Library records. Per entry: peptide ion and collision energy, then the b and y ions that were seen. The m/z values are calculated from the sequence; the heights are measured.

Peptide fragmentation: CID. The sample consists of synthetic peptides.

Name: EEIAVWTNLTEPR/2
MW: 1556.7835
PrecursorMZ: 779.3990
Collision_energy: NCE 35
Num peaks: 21
259.092 3 b2
272.172 45 y2
372.177 6 b3
401.214 34 y3
443.214 6 b4
502.262 16 y4
542.282 22 b5
615.346 8 y5
650.356 4 y11^2
728.361 16 b6
729.389 20 y6
829.409 7 b7
830.437 42 y7
943.452 3 b8
1016.516 100 y8
1056.536 11 b9
1115.584 21 y9
1157.584 33 b10
1186.621 14 y10
1286.626 47 b11
1299.706 2 y11

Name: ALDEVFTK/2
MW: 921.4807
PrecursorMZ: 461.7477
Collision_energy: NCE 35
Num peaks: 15
147.113 4 y1
185.128 28 b2
248.160 5 y2
300.155 6 b3
369.687 2 y6^2
395.229 9 y3
426.229 7 y7^2
429.198 6 b4
494.297 7 y4
528.266 6 b5
623.340 9 y5
675.335 4 b6
738.367 100 y6
776.383 7 b7
851.451 1 y7

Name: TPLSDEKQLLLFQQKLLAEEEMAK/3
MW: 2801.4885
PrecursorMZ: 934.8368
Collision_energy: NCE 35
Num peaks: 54
312.192 3 b3
349.190 4 y3
399.224 2 b4
404.181 2 y7^2
478.233 5 y4
506.769 2 b9^2
514.251 5 b5
517.265 2 y9^2
563.311 1 b10^2
581.313 5 y10^2
607.276 8 y5
619.853 2 b11^2
643.293 6 b6
645.342 4 y11^2
693.387 2 b12^2
709.371 3 y12^2
736.318 13 y6
757.417 3 b13^2
771.388 6 b7
782.906 15 y13^2
807.355 30 y7
821.446 3 b14^2
839.448 16 y14^2
885.493 5 b15^2
895.990 9 y15^2
899.447 8 b8
920.439 100 y8
942.035 2 b16^2
952.532 5 y16^2
998.578 19 b17^2
1012.531 9 b9
1016.561 14 y17^2
1033.523 38 y9
1034.096 37 b18^2
1080.609 16 y18^2
1098.617 10 b19^2
1125.615 14 b10
1145.130 23 y19^2
1161.618 18 y10
1202.643 19 y20^2
1227.660 14 b21^2
1238.699 23 b11
1246.159 55 y21^2
1289.677 9 y11
1293.180 3 b22^2
1302.701 23 y22^2
1328.699 10 b23^2
1351.228 2 y23^2
1385.767 10 b12
1417.736 4 y12
1513.826 4 b13
1564.804 4 y13
1641.885 1 b14
1677.888 1 y14

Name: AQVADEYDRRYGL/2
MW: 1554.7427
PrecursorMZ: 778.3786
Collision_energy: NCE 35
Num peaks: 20
299.171 4 b3
352.187 1 y3
370.208 3 b4
471.743 11 y7^2
485.235 5 b5
508.288 10 y4
536.265 100 y8^2
593.778 12 y9^2
602.789 16 b10^2
614.278 6 b6
629.297 9 y10^2
664.389 90 y5
678.831 11 y11^2
684.321 3 b11^2
712.831 12 b12^2
742.860 4 y12^2
892.368 19 b8
942.479 3 y7
1048.469 5 b9
1071.522 5 y8

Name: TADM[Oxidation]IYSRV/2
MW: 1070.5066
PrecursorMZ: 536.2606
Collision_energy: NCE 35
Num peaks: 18
173.092 8 b2
262.645 9 y4^2
274.187 10 y2
288.119 9 b3
361.219 34 y3
392.705 4 y6^2
435.154 16 b4
450.218 47 y7^2
477.721 100 b8^2
485.737 6 y8^2
524.283 80 y4
548.238 17 b5
637.367 33 y5
711.302 10 b6
784.402 14 y6
798.334 3 b7
899.429 38 y7
954.435 3 b8

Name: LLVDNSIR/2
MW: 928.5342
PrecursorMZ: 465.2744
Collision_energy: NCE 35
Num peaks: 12
175.119 2 y1
227.175 35 b2
288.203 2 y2
326.244 6 b3
352.190 5 y6^2
375.235 2 y3
408.732 3 y7^2
441.271 3 b4
489.278 6 y4
604.305 25 y5
703.373 100 y6
816.457 3 y7

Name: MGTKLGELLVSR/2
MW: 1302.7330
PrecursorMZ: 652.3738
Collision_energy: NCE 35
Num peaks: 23
262.151 4 y2
290.117 3 b3
361.219 7 y3
418.212 10 b4
474.303 8 y4
507.819 21 y9^2
521.802 1 b10^2
531.296 27 b5
558.343 15 y10^2
565.318 1 b11^2
586.854 10 y11^2
587.388 20 y5
588.317 9 b6
716.430 10 y6
717.360 9 b7
773.452 100 y7
830.444 6 b8
886.536 74 y8
943.528 6 b9
1014.631 4 y9
1042.597 7 b10
1129.629 3 b11
1172.700 2 y11

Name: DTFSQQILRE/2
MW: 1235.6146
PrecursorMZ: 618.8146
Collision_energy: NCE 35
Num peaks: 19
217.082 1 b2
304.162 35 y2
364.150 2 b3
417.246 22 y3
437.243 4 y7^2
451.182 5 b4
510.777 16 y8^2
530.330 12 y4
545.288 100 b9^2
561.301 5 y9^2
579.241 6 b5
658.388 11 y5
707.299 6 b6
786.447 7 y6
820.384 13 b7
873.479 14 y7
933.468 23 b8
1020.547 3 y8
1089.569 9 b9

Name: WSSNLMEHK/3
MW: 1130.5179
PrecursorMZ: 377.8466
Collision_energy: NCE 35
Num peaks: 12
272.631 6 y4^2
274.119 3 b2
284.172 3 y2
329.173 14 y5^2
413.214 14 y3
429.711 19 y7^2
473.227 100 y8^2
475.194 6 b4
493.213 19 b8^2
544.255 17 y4
588.278 3 b5
657.339 3 y5

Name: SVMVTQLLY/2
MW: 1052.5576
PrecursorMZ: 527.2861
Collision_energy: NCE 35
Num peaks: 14
182.081 60 y1
187.108 3 b2
295.165 17 y2
318.148 13 b3
408.249 20 y3
417.217 39 b4
518.264 82 b5
536.308 12 y4
637.356 54 y5
646.323 15 b6
736.424 7 y6
759.407 24 b7
867.464 5 y7
872.491 100 b8

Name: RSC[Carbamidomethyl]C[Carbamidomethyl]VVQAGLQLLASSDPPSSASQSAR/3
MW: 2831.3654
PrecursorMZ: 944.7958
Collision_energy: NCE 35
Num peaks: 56
333.188 3 y3
404.171 2 b3
461.247 3 y4
494.246 31 y10^2
548.279 5 y5
551.760 1 y11^2
564.202 1 b4
566.273 1 b10^2
595.276 1 y12^2
619.316 3 y6
630.303 2 b11^2
638.792 2 y13^2
663.270 6 b5
674.310 2 y14^2
686.845 3 b12^2
706.348 6 y7
730.852 4 y15^2
743.387 11 b13^2
762.339 12 b6
778.905 21 b14^2
787.394 3 y16^2
793.380 5 y8
822.421 11 b15^2
851.424 5 y17^2
865.937 6 b16^2
890.397 12 b7
907.966 4 y18^2
923.451 100 b17^2
936.477 6 y19^2
961.434 3 b8
971.995 4 y20^2
987.485 47 y10
1018.456 3 b9
1020.504 3 b19^2
1036.024 4 y21^2
1064.020 4 b20^2
1085.559 5 y22^2
1102.512 19 y11
1107.536 8 b21^2
1131.540 4 b10
1135.093 5 y23^2
1143.054 12 b22^2
1186.570 7 b23^2
1189.544 8 y12
1215.108 4 y24^2
1250.600 12 b24^2
1259.598 7 b11
1276.576 6 y13
1295.123 7 y25^2
1329.634 7 b26^2
1347.614 5 y14
1372.682 3 b12
1460.698 2 y15
1485.766 2 b13
1643.836 1 b15
1845.895 7 b17

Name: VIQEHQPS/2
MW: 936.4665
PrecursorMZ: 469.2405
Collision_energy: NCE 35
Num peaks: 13
203.103 15 y2
213.160 38 b2
331.161 3 y3
341.218 14 b3
363.164 36 y6^2
368.193 3 b6^2
416.719 8 b7^2
419.706 16 y7^2
597.263 26 y5
607.320 5 b5
725.321 100 y6
735.378 27 b6
838.405 4 y7

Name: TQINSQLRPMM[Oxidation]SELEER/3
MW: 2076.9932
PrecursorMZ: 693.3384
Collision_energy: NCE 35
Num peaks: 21
230.114 11 b2
304.162 2 y2
343.198 3 b3
457.241 2 b4
471.262 4 b8^2
544.273 2 b5
569.249 7 y9^2
647.300 15 y10^2
658.826 2 b11^2
672.331 7 b6
675.331 8 y5
703.842 9 y11^2
767.871 7 y12^2
785.415 2 b7
811.387 14 y13^2
823.405 1 b14^2
868.409 46 y14^2
887.927 1 b15^2
924.951 100 y15^2
941.516 4 b8
1137.491 5 y9

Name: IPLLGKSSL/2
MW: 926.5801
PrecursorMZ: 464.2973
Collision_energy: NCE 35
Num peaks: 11
211.144 10 b2
324.228 10 b3
359.229 3 y7^2
398.750 5 b8^2
407.755 100 y8^2
437.312 7 b4
491.282 20 y5
604.366 14 y6
717.451 19 y7
796.493 2 b8
814.503 9 y8